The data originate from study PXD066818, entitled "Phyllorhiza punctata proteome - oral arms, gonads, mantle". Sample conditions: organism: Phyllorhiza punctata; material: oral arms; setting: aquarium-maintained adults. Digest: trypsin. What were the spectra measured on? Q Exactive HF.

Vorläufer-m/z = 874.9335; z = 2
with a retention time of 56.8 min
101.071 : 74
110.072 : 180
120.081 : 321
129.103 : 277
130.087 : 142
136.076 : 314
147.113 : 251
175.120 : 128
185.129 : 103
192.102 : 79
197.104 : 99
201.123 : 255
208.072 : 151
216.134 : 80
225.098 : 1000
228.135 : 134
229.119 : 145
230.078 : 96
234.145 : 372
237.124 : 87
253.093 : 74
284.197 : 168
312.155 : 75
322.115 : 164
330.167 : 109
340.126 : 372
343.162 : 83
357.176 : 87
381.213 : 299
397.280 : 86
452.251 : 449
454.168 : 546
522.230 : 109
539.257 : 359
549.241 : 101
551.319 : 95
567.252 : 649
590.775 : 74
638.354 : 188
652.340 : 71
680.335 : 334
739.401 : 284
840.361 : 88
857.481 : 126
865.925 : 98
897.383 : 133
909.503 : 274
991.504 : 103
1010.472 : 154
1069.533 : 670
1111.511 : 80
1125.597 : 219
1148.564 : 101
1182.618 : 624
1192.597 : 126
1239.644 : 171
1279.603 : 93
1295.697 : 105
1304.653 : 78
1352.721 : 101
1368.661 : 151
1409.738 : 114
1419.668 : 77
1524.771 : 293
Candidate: SHDNIIC[Carbamidomethyl]GITSVAFSK
Certainty: very high, 99%
Not ruled out: -
Molecular formula: C75H121N21O25S | Matched intensity: 76% | Termini: one end was not made by the enzyme | Order not fixed by the main ion series: S1-H2
Fragment assignments: 147.113 -> y1; 234.145 -> y2; 381.213 -> y3; 452.251 -> y4; 551.319 -> y5; 638.354 -> y6; 739.401 -> y7; 909.503 -> y9; 1069.533 -> y10; 1182.618 -> y11; 1295.697 -> y12; 1409.738 -> y13; 1524.771 -> y14; 225.098 -> b2; 340.126 -> b3; 454.168 -> b4; 567.252 -> b5; 680.335 -> b6; 840.361 -> b7; 897.383 -> b8; 1010.472 -> b9; 1111.511 -> b10; 1368.661 -> b13; 129.103 -> y1-H2O; 130.087 -> y1-NH3; 216.134 -> y2-H2O; 322.115 -> b3-H2O; 549.241 -> b5-H2O; 590.775 -> b11-H2O++; 1279.603 -> b12-H2O; 197.104 -> a2; 539.257 -> a5; 652.340 -> a6; 865.925 -> precursor-H2O++; 228.135 -> internal-NI; 230.078 -> internal-DN; 253.093 -> internal-HD; 343.162 -> internal-DNI; 110.072 -> Imm-H; 120.081 -> Imm-F